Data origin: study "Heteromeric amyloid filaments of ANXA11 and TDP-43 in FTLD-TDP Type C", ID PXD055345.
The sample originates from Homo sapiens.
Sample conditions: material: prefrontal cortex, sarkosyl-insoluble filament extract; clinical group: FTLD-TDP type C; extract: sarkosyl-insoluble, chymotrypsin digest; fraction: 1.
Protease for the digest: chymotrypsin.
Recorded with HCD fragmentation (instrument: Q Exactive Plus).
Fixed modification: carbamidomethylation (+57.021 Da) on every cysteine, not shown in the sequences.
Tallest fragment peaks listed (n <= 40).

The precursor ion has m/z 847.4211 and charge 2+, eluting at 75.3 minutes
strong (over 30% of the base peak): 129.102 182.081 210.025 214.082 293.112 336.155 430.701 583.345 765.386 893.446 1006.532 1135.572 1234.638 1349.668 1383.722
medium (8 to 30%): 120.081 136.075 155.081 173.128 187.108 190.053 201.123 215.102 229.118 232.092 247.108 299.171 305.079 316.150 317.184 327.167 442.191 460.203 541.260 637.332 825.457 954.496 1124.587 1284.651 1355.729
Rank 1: GSSIDVELQQRAVEY (99%)
Modifications: none
Calculated mass: 1692.8319 Da
Precursor mass error: -2.5 ppm
Matched intensity: 70%
Bond coverage: 11 of 14
Source protein: AP-1 complex subunit gamma-1 (AP1G1, O43747)
Fragment annotation:
y1 182.081
y5 637.332
y6 765.386
y7 893.446
y8 1006.532
y9 1135.572
y10 1234.638
y11 1349.668
b3 232.092
b5 460.203
b12 1284.651
b13 1383.722
y2-H2O 293.112
b3-H2O 214.082
b4-H2O 327.167
b5-H2O 442.191
b6-H2O 541.260
a13 1355.729
internal-SI-CO 173.128
internal-DV-CO 187.108
internal-SI 201.123
internal-DV 215.102
internal-ID 229.118
internal-SID 316.150
imm. Y 136.075